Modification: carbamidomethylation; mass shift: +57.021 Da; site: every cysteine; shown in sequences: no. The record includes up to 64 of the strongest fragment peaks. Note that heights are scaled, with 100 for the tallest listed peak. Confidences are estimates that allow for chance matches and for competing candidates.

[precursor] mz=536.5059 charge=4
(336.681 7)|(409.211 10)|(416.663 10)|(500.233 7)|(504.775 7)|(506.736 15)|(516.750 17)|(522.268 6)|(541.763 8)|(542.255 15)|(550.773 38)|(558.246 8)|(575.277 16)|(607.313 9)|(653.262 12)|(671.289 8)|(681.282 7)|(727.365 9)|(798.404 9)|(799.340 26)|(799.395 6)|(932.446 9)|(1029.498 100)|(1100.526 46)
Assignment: DGVHFDQMIAPDNKDGQQK
Match confidence: probable
Next best: none
Formula: C90H139N27O32S; Share of listed intensity explained: 80%; Cleavages seen: 8 of 18; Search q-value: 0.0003; Order not shown by the fragments: D1-D6, N13-K14, D15-K19
Ions assigned:
ion	m/z
y7 2+	409.211
y9-NH3 2+	506.736
y10-H2O 2+	541.763
y10-NH3 2+	542.255
y10 2+	550.773
y5-NH3	558.246
y5	575.277
y11 2+	607.313
b6-H2O	653.262
b6	671.289
b7	799.340
y7-H2O	799.395
y8	932.446
y9	1029.498
y10	1100.526

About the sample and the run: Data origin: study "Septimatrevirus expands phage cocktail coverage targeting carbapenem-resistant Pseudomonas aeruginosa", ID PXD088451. Digest: trypsin. The data come from timsTOF HT.